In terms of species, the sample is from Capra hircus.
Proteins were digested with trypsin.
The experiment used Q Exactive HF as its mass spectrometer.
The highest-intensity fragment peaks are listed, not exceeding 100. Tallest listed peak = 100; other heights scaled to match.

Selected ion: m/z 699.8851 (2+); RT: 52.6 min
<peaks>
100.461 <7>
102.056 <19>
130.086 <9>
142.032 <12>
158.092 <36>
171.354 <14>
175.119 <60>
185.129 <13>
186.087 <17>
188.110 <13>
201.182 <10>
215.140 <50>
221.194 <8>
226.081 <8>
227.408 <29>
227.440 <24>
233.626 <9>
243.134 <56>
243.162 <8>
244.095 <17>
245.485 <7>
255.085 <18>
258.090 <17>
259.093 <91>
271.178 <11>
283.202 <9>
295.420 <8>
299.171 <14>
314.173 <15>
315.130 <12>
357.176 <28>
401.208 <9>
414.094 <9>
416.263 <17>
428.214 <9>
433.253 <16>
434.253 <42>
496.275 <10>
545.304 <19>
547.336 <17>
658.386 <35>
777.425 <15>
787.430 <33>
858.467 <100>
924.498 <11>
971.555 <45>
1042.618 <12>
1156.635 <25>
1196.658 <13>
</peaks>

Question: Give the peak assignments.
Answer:
175.12,y1
416.26,y3
545.30,y4
658.39,y5
787.43,y6
858.47,y7
971.56,y8
1156.64,y10
243.13,b2
357.18,b3
428.21,b4
158.09,y1-NH3
271.18,y2-NH3
215.14,a2
185.13,AL internal
186.09,NA internal
226.08,EN-H2O internal
244.10,EN internal
299.17,NAL internal
314.17,LAE internal
315.13,ENA internal
102.06,imm. E

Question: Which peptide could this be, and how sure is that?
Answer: LENALAELEQLR
Match confidence: 0.99

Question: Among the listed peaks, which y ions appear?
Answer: y1, y3, y4, y5, y6, y7, y8 and y10.